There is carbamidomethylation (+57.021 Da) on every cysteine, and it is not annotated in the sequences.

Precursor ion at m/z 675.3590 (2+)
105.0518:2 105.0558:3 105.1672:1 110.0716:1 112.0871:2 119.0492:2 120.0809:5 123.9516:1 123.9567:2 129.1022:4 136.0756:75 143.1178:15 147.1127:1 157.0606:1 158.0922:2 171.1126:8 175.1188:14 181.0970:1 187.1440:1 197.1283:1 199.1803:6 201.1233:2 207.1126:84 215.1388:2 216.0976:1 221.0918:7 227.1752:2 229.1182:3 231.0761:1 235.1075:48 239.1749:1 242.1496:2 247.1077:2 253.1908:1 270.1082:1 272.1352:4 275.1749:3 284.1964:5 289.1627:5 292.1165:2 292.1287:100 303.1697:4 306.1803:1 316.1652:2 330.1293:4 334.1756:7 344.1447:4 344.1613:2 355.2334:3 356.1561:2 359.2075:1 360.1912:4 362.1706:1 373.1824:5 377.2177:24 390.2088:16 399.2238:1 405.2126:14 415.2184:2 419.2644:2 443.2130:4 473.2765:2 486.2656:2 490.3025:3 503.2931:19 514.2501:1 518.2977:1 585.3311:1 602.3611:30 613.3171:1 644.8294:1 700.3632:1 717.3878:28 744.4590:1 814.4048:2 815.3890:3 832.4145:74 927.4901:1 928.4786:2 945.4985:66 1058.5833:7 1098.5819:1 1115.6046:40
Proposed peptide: AYGLIDDVITNR 0.99
Mods: none
Theoretical neutral mass: 1348.6987 Da
Share of listed intensity explained: 92%
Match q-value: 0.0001
Protein: ATP-dependent Clp protease proteolytic subunit (clpP, C7GE01)
Protein positions: 182-193
Matched peaks: imm. R-NH3 = 112.0871 | imm. Y = 136.0756 | int GL-CO = 143.1178 | y1-NH3 = 158.0922 | int GL = 171.1126 | y1 = 175.1188 | int IT-CO = 187.1440 | int IT-H2O = 197.1283 | int LI-CO = 199.1803 | int ID-CO = 201.1233 | a2 = 207.1126 | int IT = 215.1388 | int TN = 216.0976 | int YG = 221.0918 | int LI = 227.1752 | int ID = 229.1182 | b2 = 235.1075 | y2-NH3 = 272.1352 | int GLI = 284.1964 | y2 = 289.1627 | b3 = 292.1287 | int DDV = 330.1293 | int YGL = 334.1756 | int IDD = 344.1447 | y3-NH3 = 373.1824 | a4 = 377.2177 | y3 = 390.2088 | int GLID = 399.2238 | b4 = 405.2126 | int IDDV = 443.2130 | y4-NH3 = 486.2656 | a5 = 490.3025 | y4 = 503.2931 | b5 = 518.2977 | y5-NH3 = 585.3311 | y5 = 602.3611 | y6-NH3 = 700.3632 | y6 = 717.3878 | y7-H2O = 814.4048 | y7-NH3 = 815.3890 | y7 = 832.4145 | y8-H2O = 927.4901 | y8-NH3 = 928.4786 | y8 = 945.4985 | y9 = 1058.5833 | y10-NH3 = 1098.5819 | y10 = 1115.6046

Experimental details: This sample is of Roseburia intestinalis L1-82 origin. Sample conditions: strain: L1-82; genome: PRJNA30005; medium: YCFA with 0.5% glucose; time: mid-exponential phase. Digestion was done with trypsin. The measurements used Q Exactive as the mass spectrometer and HCD for fragmentation.